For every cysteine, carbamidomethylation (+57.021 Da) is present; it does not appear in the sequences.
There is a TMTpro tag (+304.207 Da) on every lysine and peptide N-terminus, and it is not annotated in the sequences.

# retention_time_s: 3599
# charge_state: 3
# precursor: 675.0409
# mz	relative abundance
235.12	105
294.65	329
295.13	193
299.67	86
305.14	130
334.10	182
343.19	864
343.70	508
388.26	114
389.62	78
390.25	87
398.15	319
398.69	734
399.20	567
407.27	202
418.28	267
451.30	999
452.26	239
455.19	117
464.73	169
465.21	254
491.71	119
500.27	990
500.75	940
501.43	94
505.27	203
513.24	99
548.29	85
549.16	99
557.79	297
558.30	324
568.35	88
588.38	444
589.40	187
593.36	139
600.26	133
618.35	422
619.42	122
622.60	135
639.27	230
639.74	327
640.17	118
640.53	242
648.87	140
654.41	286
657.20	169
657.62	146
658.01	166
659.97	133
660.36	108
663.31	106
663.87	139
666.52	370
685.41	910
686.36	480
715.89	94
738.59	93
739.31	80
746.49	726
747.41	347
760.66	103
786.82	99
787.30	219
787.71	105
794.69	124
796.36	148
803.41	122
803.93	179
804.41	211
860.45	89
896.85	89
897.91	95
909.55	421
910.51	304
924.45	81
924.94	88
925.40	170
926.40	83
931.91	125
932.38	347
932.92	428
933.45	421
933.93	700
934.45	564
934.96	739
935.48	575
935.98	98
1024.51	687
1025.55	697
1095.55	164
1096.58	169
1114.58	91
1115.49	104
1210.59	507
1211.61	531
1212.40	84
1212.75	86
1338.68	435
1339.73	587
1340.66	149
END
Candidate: ISIQYN[Deamidated]ADQPHK (99%)
Modified residues: deamidation on N6
Molecular formula: C78[13C]14H145N19[15N]4O27
Share of listed intensity explained: 42%
Observed mass: 2022.101 Da
Residues whose order the peaks leave open: none
Peak annotations: y1 = 451.30, y2 = 588.38, y2^2 = 294.65, y3 = 685.41, y3^2 = 343.19, y4^2 = 407.27, y5^2 = 464.73, y6^2 = 500.27, y7 = 1114.58, y7^2 = 557.79, y8^2 = 639.74, y11^2 = 803.41, b1 = 418.28, b2 = 505.27, b3 = 618.35, b4 = 746.49, b5 = 909.55, b6 = 1024.51, b6^2 = 513.24, b7 = 1095.55, b7^2 = 548.29, b8 = 1210.59, b9 = 1338.68, b11^2 = 786.82, a1 = 390.25, y1 isotope = 452.26, y2 isotope = 589.40, b3 isotope = 619.42, y3 isotope = 686.36, b4 isotope = 747.41, b5 isotope = 910.51

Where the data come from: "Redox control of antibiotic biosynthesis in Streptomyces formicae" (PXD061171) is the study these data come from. Sample origin: Streptomyces formicae. Experimental condition: material: whole-cell biomass; medium: SFM agar; time: 5 days growth. Digestion was done with trypsin. Peptides were fragmented with CID and the spectra were recorded on Orbitrap Eclipse. Low-resolution MS/MS; allow 0.5 m/z on fragment masses.